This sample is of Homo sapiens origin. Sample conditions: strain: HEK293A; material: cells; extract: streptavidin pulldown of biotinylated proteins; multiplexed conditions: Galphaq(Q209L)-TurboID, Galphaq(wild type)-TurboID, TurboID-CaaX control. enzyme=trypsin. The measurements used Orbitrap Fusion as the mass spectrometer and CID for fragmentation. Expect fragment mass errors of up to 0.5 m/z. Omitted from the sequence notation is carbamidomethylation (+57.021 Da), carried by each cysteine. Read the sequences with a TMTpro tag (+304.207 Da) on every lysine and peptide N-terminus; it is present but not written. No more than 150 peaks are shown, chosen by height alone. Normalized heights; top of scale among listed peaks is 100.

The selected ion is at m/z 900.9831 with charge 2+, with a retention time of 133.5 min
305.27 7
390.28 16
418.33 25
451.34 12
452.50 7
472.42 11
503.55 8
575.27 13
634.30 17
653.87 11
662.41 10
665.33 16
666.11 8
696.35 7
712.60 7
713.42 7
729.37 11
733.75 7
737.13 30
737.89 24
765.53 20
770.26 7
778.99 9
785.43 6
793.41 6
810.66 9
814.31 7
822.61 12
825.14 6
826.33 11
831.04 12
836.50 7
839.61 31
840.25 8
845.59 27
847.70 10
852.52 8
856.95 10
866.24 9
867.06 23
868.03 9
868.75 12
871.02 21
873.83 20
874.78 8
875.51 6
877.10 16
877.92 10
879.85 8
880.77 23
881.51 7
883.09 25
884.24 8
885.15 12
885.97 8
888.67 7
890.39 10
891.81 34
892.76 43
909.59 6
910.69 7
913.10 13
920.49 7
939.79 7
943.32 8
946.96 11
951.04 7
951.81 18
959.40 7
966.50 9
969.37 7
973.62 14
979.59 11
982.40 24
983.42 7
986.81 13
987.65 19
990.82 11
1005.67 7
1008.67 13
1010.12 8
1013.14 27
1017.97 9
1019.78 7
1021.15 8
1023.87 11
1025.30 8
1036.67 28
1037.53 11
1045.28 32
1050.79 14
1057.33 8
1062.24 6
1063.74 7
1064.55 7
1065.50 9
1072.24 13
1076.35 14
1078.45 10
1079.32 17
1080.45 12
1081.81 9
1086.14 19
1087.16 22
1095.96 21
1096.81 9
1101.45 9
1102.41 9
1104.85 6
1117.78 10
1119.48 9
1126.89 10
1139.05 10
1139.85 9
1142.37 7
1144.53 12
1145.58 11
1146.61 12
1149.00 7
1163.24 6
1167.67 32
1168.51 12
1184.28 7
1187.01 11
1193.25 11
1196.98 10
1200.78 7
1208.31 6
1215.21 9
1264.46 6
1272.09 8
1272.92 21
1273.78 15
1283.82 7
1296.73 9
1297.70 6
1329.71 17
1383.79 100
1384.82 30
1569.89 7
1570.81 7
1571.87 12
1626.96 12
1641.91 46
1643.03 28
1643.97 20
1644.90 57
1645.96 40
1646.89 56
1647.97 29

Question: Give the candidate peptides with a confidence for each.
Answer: ISEMGSYQELLAR 99%

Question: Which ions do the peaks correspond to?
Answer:
  472.42 y4
  979.59 y8
  1036.67 y9
  1167.67 y10
  1296.73 y11
  1383.79 y12
  418.33 b1
  765.53 b4
  822.61 b5
  909.59 b6
  1200.78 b8
  1329.71 b9
  1626.96 b12
  712.60 y6-NH3
  875.51 y7-NH3
  891.81 parent-H2O^2+
  1037.53 y9 13C
  1168.51 y10 13C
  1297.70 y11 13C
  1384.82 y12 13C

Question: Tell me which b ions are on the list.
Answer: b1, b4, b5, b6, b8, b9 and b12.

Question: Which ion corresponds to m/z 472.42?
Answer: m/z 472.42 is due to y4, that is, the last 4 residues (LLAR), charge 1+.

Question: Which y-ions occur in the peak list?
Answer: y4, y8, y9, y10, y11 and y12.

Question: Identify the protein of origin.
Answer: Multidrug resistance-associated protein 1 (ABCC1, P33527), residues 846 to 858.